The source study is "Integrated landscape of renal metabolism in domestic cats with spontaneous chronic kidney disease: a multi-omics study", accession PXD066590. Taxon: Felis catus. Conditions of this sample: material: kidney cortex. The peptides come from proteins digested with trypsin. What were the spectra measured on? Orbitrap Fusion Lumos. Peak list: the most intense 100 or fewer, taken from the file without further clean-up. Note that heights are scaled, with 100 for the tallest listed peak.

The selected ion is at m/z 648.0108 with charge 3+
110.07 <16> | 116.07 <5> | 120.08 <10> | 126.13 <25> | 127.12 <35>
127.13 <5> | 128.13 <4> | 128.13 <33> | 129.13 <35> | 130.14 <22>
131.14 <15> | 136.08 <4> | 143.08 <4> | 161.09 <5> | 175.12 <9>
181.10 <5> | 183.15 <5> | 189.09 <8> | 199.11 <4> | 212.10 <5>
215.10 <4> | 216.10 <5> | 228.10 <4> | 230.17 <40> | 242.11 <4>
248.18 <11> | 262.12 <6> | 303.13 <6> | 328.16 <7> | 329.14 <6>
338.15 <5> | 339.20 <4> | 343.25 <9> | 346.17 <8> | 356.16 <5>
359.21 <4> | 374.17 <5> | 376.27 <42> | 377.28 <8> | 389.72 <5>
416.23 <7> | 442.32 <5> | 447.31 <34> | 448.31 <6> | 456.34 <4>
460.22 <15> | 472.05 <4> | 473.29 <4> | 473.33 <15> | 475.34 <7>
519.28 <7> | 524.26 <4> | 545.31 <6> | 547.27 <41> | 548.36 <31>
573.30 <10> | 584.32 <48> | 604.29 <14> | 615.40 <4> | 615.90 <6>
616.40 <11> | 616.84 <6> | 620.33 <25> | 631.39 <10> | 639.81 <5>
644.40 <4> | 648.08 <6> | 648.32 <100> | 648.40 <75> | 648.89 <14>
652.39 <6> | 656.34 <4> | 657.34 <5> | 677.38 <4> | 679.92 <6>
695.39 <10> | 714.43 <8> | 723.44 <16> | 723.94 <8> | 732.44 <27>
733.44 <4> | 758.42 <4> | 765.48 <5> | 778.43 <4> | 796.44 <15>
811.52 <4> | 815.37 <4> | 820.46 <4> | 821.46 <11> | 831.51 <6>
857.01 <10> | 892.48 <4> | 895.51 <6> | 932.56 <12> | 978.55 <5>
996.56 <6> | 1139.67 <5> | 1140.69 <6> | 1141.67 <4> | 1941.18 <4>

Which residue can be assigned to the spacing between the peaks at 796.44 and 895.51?
Gap: 99.07 | Match: valine (V) | Residue mass: 99.07

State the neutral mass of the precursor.
1941.011 Da, obtained as 3 × (m/z − 1.00728).

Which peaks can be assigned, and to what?
376.27 y1 +K(+229.16)
447.31 y2 +A
548.36 y3 +T
695.39 y4 +M(+15.99)
796.44 y5 +T
895.51 y6 +V
996.56 y7 +T
189.09 b2 +ST
303.13 b4 +GG
374.17 b5 +A
631.39 y4-CH4SO
677.38 y4-H2O
339.20 y4-H2O 2+
732.44 y5-CH4SO
778.43 y5-H2O
389.72 y5-H2O 2+
831.51 y6-CH4SO
932.56 y7-CH4SO
978.55 y7-H2O
228.10 b3-H2O
356.16 b5-H2O
815.37 b9-H2O
161.09 a2
346.17 a5
216.10 TGG internal
460.22 PTFN internal
573.30 PTFNI internal
120.08 imm. F
230.17 intact tag
126.13 reporter ion
127.12 reporter ion
127.13 reporter ion
128.13 reporter ion
128.13 reporter ion
129.13 reporter ion
130.14 reporter ion
131.14 reporter ion
377.28 y1 isotope
448.31 y2 isotope

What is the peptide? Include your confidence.
STGGAPTFNITVTM(+15.99)TAK(+229.16) (99%)

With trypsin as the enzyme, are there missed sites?
Missed cleavages: none.